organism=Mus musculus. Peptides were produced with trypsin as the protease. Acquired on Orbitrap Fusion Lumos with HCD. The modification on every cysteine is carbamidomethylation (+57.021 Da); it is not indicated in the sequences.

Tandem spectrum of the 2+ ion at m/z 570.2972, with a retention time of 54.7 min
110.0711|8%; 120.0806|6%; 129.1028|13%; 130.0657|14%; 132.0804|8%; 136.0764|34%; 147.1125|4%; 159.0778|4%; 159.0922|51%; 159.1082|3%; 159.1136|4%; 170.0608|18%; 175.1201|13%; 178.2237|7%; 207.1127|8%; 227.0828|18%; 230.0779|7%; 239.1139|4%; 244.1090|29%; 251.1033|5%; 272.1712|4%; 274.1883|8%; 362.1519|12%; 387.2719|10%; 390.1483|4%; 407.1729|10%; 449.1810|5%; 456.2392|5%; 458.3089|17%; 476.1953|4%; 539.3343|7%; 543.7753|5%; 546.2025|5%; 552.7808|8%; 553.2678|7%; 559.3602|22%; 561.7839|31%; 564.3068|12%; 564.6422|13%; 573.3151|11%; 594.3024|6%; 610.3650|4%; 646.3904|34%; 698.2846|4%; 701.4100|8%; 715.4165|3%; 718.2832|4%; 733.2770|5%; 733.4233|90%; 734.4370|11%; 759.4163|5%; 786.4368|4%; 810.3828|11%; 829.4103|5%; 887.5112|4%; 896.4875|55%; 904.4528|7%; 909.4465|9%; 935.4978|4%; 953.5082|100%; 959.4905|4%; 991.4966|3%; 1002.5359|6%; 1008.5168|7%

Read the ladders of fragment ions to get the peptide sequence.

A neutral mass of 1138.580 Da follows from the precursor at m/z 570.2972 with charge 2+.

y series from the C-terminal end, starting value H2O + H+ (19.018):
y1 175.1201: +156.1023 = R
y2 274.1883: +99.0682 = V
y3 387.2719: +113.0836 = L/I
y4 458.3089: +71.0370 = A
y5 559.3602: +101.0513 = T
y6 646.3904: +87.0302 = S
y7 733.4233: +87.0329 = S
y8 896.4875: +163.0642 = Y
y9 953.5082: +57.0207 = G
The gap from the last y ion to the whole peptide (MH+) is 186.08, which corresponds to W

b ions, from the N-terminus, starting at a proton (1.007):
b2 244.1090: +243.1017 = tentatively D + Q, or E + N, or G + W, order unknown
b3 407.1729: +163.0639 = Y

WGYSSTAIVR matches; calculated mass 1138.577 Da. Telling L from I takes more than these masses.

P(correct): 0.99
Peak annotations: 175.1201 (y1), 274.1883 (y2), 387.2719 (y3), 458.3089 (y4), 559.3602 (y5), 646.3904 (y6), 733.4233 (y7), 896.4875 (y8), 953.5082 (y9), 244.1090 (b2), 407.1729 (b3), 715.4165 (y7-H2O), 935.4978 (y9-H2O), 476.1953 (b4-H2O), 561.7839 (prec-NH3++), 251.1033 (YS internal), 136.0764 (immonium Y), 159.0922 (immonium W)